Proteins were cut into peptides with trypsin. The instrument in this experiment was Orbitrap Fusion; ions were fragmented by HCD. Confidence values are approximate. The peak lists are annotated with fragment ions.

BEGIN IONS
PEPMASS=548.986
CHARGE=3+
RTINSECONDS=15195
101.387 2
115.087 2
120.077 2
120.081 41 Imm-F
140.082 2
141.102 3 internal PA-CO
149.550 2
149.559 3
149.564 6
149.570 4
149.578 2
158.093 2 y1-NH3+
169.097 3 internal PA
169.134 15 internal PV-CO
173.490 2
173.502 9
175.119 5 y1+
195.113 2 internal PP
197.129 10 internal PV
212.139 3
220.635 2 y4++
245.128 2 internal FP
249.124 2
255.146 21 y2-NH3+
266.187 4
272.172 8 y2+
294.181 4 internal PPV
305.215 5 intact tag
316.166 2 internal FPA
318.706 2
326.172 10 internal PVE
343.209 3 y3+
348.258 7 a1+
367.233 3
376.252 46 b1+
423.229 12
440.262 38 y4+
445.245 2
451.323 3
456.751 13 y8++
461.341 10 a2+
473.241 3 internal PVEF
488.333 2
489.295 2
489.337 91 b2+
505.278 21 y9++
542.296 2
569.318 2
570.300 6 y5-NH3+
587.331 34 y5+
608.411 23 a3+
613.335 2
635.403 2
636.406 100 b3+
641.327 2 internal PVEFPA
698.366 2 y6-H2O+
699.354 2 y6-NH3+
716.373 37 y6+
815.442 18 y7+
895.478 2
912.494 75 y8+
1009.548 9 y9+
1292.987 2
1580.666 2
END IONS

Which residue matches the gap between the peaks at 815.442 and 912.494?
For a gap of 97.052, the match is proline (P), with residue mass 97.053.

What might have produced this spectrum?
(tmtpro)-ALFPPVEFPAPR (99%)

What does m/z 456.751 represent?
That peak, m/z 456.751, is y8++: the last 8 residues (PVEFPAPR), charge 2+.